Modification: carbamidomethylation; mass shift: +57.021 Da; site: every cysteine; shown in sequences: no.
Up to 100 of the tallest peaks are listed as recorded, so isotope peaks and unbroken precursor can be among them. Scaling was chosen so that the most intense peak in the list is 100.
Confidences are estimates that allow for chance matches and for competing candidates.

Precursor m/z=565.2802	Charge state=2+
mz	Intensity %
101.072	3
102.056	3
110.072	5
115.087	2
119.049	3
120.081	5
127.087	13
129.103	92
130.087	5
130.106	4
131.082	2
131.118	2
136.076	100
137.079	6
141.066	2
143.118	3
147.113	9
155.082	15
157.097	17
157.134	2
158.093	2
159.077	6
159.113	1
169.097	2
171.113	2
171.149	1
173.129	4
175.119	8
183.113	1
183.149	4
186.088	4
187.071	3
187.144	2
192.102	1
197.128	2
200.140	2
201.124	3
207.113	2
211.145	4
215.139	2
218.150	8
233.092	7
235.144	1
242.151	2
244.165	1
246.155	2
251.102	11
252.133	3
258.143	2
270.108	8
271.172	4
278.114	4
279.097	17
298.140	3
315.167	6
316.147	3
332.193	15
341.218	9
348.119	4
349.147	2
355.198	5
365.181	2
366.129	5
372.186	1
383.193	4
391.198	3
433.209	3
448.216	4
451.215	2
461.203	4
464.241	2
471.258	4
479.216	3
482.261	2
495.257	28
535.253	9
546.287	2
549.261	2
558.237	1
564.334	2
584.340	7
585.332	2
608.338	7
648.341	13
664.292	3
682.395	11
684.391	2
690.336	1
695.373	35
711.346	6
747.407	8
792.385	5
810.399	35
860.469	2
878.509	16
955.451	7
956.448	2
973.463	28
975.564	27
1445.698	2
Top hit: GVYDSIYNAK (99%)
Modifications: none
Chemical formula: C51H76N12O17
Monoisotopic mass: 1128.5451 Da
Intensity explained: 61%
Precursor neutral mass: 1128.546 Da
Order not fixed by the main ion series: G1-V2
Ion assignments:
147.113 → y1
218.150 → y2
332.193 → y3
495.257 → y4
608.338 → y5
695.373 → y6
810.399 → y7
973.463 → y8
157.097 → b2
130.087 → y1-NH3
200.140 → y2-H2O
201.124 → y2-NH3
315.167 → y3-NH3
792.385 → y7-H2O
955.451 → y8-H2O
129.103 → a2
158.093 → int NA-CO
186.088 → int NA
251.102 → int YD-CO
278.114 → int YN
279.097 → int YD
348.119 → int YDS-H2O
366.129 → int YDS
391.198 → int IYN
479.216 → int YDSI
136.076 → Imm-Y
130.106 → a2 13C
137.079 → Imm-Y 13C
956.448 → y8-H2O 13C

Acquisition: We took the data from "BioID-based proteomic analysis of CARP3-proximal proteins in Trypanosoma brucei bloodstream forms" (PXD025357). Sample: Trypanosoma brucei. Sample details: material: cells; time: bloodstream form. Enzyme used for proteolysis: trypsin. The peptides were measured on Q Exactive. Where isotope peaks gave a fragment's charge, it was converted to its singly charged m/z.